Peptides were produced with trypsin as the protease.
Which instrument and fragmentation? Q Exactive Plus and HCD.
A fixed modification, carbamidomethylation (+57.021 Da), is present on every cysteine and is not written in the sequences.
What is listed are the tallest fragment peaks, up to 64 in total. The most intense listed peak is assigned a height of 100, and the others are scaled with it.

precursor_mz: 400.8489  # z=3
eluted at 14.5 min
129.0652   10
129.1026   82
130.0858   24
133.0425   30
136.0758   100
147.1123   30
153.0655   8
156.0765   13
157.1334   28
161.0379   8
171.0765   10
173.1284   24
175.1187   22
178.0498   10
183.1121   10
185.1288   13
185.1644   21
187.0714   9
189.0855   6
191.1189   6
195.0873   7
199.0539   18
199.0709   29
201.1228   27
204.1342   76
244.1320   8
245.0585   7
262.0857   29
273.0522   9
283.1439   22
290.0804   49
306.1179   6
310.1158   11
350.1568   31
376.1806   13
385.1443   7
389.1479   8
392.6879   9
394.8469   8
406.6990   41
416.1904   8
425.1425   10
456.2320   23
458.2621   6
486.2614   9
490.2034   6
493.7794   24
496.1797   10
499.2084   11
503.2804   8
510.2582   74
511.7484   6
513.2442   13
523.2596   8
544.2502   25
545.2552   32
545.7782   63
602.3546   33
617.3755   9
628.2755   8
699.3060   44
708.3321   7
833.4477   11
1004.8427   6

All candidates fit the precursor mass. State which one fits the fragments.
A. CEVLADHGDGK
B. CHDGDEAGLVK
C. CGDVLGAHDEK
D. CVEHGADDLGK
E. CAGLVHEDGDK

A, which is CEVLADHGDGK.

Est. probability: 99%
Fragment matches:
147.11: y1+ +K
204.13: y2+ +G
376.18: y4+ +GD
513.24: y5+ +H
628.28: y6+ +D
699.31: y7+ +A
350.16: y7++
406.70: y8++ +L
456.23: y9++ +V
290.08: b2+ +CE
389.15: b3+ +V
499.21: b9++
129.10: y1-H2O+
130.09: y1-NH3+
511.75: y10-H2O++
490.20: b9-H2O++
133.04: a1+
262.09: a2+
394.85: precursor-H2O+++
310.12: internal-DHG
425.14: internal-DHGD